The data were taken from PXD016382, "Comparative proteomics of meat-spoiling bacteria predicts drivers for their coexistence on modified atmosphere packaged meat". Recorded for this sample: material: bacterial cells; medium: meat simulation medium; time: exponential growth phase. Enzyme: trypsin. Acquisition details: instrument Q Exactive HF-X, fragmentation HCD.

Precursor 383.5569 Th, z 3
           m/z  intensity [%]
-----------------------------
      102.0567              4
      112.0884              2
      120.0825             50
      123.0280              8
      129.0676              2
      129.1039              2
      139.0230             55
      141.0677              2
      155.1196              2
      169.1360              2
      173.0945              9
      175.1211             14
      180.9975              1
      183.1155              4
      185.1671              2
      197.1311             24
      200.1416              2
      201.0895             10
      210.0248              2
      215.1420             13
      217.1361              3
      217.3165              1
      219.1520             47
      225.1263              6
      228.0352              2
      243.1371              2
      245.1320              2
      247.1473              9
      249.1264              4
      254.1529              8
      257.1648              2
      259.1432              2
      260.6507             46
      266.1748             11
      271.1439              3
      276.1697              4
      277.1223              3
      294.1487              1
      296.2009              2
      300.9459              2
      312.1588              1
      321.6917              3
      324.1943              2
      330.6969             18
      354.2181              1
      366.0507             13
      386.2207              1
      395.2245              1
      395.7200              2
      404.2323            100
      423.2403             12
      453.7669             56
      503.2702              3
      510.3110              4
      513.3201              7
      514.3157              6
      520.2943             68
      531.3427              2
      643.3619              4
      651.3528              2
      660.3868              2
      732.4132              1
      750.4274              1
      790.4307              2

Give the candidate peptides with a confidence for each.
ELVFESLRR (0.99)

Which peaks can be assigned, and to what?
a1 = 102.0567 | imm R-NH3 = 112.0884 | imm F = 120.0825 | y1 = 175.1211 | a2 = 215.1420 | int(VF-CO) = 219.1520 | b2-H2O = 225.1263 | b2 = 243.1371 | int(VF) = 247.1473 | int(FE-CO) = 249.1264 | y4^2+ = 266.1748 | int(FE) = 277.1223 | y5-H2O^2+ = 321.6917 | b3-H2O = 324.1943 | y5^2+ = 330.6969 | y6-H2O^2+ = 395.2245 | y6-NH3^2+ = 395.7200 | y6^2+ = 404.2323 | y7^2+ = 453.7669 | y8^2+ = 510.3110 | y4-NH3 = 514.3157 | y4 = 531.3427 | y5-NH3 = 643.3619 | y5 = 660.3868 | y6-NH3 = 790.4307

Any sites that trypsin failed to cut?
1 missed: after R8.

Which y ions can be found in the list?
y1, y4, y5, y6, y7 and y8.